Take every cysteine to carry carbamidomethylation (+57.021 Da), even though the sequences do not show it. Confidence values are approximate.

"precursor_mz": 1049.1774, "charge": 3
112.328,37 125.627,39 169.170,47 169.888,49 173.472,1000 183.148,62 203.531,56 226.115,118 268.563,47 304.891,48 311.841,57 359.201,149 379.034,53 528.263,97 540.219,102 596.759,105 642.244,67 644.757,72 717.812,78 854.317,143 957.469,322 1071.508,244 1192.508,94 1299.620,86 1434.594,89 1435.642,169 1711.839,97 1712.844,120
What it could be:
#1 MQHMNPDPQIIEPITTDINPECLVSPR (high, 90%)
PTMs: only the fixed ones; Precursor mass error: +2.0 ppm; Explained intensity: 47%; Organism: Labeo rohita
Fragment assignments: 957.469 y8 | 1071.508 y9 | 359.201 y3 | 854.317 b7 | 1712.844 y15 iso1 | 596.759 b10^2 | 540.219 b9^2 | 528.263 int. PITTD | 1711.839 y15 | 1192.508 b10 | 1299.620 y11 | 717.812 b12^2 | 642.244 b5

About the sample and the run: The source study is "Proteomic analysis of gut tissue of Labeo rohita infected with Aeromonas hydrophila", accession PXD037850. The analysed material came from Labeo rohita. Cleavage enzyme: trypsin. Peptides were fragmented with HCD and the spectra were recorded on Orbitrap Fusion.